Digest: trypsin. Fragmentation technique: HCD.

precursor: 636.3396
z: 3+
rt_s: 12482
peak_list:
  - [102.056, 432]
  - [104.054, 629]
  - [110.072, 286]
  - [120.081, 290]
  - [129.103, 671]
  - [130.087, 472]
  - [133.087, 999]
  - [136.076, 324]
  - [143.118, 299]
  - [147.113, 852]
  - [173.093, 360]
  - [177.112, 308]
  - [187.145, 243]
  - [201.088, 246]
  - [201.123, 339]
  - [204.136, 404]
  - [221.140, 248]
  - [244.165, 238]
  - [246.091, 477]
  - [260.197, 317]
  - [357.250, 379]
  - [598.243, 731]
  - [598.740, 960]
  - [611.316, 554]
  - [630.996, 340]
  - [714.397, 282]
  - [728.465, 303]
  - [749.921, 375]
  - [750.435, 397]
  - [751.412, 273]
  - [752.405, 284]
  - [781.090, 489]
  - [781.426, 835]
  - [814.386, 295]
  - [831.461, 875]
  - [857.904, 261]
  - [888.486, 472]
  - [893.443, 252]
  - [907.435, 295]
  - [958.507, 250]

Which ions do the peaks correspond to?
102.056 is imm(E); 104.054 is imm(M); 129.103 is y1-18; 130.087 is y1-17; 136.076 is imm(Y); 147.113 is y1; 246.091 is b2; 260.197 is y2; 357.250 is y3; 749.921 is y13^2; 831.461 is y14^2; 888.486 is y15^2; 958.507 is y8

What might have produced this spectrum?
MNYATRIVTLEEEPIK (confidence 99%)

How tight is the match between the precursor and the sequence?
A theoretical m/z of 636.3363 puts the error at +5.2 ppm.